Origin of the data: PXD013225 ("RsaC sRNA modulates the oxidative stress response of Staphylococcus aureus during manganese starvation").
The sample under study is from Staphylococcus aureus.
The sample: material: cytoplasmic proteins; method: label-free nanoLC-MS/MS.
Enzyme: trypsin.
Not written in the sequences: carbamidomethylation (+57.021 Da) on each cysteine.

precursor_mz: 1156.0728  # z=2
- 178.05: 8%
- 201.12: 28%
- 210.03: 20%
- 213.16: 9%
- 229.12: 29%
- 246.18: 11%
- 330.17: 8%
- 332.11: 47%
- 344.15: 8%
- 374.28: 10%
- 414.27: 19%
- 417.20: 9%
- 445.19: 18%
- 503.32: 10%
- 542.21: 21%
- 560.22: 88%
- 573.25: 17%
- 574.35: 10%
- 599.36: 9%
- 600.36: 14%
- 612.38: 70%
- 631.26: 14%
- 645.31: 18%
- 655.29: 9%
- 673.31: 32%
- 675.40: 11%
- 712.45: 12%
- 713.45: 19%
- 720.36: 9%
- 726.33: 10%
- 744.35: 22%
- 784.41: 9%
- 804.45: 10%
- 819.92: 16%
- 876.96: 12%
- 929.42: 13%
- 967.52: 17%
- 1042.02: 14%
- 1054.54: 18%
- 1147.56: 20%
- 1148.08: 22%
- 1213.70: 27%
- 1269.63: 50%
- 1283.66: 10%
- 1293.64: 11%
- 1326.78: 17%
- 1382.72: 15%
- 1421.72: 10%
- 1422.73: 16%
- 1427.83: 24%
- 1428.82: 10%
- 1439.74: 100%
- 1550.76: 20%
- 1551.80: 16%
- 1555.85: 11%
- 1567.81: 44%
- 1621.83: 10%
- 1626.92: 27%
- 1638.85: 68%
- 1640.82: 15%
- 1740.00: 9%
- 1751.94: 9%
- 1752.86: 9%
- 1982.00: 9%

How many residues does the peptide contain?
Number of residues: 21.

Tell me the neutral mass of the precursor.
2310.131 Da. Working: subtract the proton mass 1.00728 from the m/z, then multiply by 2.

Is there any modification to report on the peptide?
No, there is none to report.

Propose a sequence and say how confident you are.
DITDDIAQGLNTSYETAEKVK
Estimated confidence: 0.99

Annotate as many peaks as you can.
201.12 a2; 229.12 b2; 246.18 y2; 330.17 b3; 332.11 int TDD; 344.15 int DDI; 374.28 y3; 417.20 a4; 445.19 b4; 503.32 y4; 542.21 b5-H2O; 560.22 b5; 574.35 y5; 645.31 a6; 655.29 b6-H2O; 673.31 b6; 675.40 y6; 726.33 b7-H2O; 744.35 b7; 784.41 y14^2+; 804.45 y7; 819.92 y15^2+; 929.42 b9; 967.52 y8; 1042.02 y19^2+; 1054.54 y9; 1147.56 parent-NH3^2+; 1269.63 y11; 1382.72 y12; 1421.72 y13-H2O; 1422.73 y13-NH3; 1439.74 y13; 1550.76 y14-NH3; 1567.81 y14; 1621.83 y15-NH3; 1638.85 y15; 1751.94 y16; 1982.00 y18

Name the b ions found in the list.
b2, b3, b4, b5, b6, b7 and b9.